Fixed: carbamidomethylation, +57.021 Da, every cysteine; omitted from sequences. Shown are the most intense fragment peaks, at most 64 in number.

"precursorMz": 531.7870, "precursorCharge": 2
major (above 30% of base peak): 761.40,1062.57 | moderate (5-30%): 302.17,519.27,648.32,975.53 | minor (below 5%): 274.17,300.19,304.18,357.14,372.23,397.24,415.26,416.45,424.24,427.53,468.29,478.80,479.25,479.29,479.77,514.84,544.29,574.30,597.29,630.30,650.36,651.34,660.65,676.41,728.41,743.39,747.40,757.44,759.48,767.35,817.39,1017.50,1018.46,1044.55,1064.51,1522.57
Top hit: SK(hib)IEDGTVK, probability 0.90
Elemental formula: C45H79N11O18
Theoretical neutral mass: 1061.5605 Da
Intensity explained: 85%
Backbone bonds with an ion: 5 of 8
Measured neutral mass: 1061.559 Da
Residues the ladder does not order: D5-T7, V8-K9
Ion assignments: 519.27 y5+, 648.32 y6+ +E, 761.40 y7+ +I, 975.53 y8+ +K(hib), 302.17 b2+ +SK(hib), 415.26 b3+ +I, 544.29 b4+ +E, 817.39 b7+ +DGT, 630.30 y6-H2O+, 743.39 y7-H2O+, 479.77 y8-NH3++, 397.24 b3-H2O+, 274.17 a2+, 1062.57 p+

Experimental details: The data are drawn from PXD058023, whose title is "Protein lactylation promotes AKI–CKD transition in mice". The sample originates from Mus musculus. The digest was prepared with trypsin. Source instrument: timsTOF Pro. Fragment m/z values are singly charged equivalents where a charge could be assigned, and as recorded otherwise.